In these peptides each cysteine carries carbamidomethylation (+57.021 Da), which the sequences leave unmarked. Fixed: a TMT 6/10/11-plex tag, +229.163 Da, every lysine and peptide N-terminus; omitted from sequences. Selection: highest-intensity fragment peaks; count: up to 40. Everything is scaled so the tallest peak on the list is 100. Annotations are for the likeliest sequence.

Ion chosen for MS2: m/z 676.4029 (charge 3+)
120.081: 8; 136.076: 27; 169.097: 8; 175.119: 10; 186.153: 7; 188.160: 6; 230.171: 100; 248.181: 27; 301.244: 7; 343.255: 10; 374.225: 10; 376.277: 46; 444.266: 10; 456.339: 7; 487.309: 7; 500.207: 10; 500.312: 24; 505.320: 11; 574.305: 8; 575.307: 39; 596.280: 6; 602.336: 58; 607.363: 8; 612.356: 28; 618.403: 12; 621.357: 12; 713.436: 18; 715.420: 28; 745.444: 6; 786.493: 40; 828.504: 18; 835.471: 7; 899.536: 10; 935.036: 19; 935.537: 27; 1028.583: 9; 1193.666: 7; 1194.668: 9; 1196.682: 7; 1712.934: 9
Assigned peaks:
230.171  whole tag
602.336  b4
376.277  y1
786.493  y5
715.420  b5
612.356  b10-H2O++
500.312  y7++
828.504  b6
713.436  y11++
618.403  y3
621.357  b10++
505.320  y2
374.225  b2
899.536  b7
1028.583  b8
169.097  int PA
487.309  b3
Putative peptide: GSIDILAEGRPALEK
Confidence: almost certain, 99%
Alternative assignments: none
Modifications: only the fixed ones | Molecular formula: C84[13C]8H157N21[15N]2O27 | Calculated monoisotopic mass: 2026.1828 Da | Precursor mass error: +2.0 ppm | Cleavages seen: 11 of 14 | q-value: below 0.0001 | Neutral mass: 2026.187 Da | Order not fixed by the main ion series: G1-S2, G9-R10, P11-A12

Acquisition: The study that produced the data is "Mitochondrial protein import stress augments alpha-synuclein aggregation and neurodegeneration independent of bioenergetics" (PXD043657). The sample derives from Mus musculus. Triton X-100 insoluble spinal cord fraction, EasyPep trypsin/Lys-C digestion, TMT labelling, pooled, high-pH reversed-phase fractionation into 8 fractions, 135 min nanoLC gradient, Orbitrap Fusion Lumos, MS2 at 50k resolution. Sample conditions: material: spinal cord, Triton X-100 insoluble fraction; extract: 0.5% Triton X-100 insoluble fraction. The protease used was trypsin. The mass spectrometer was Orbitrap Fusion Lumos.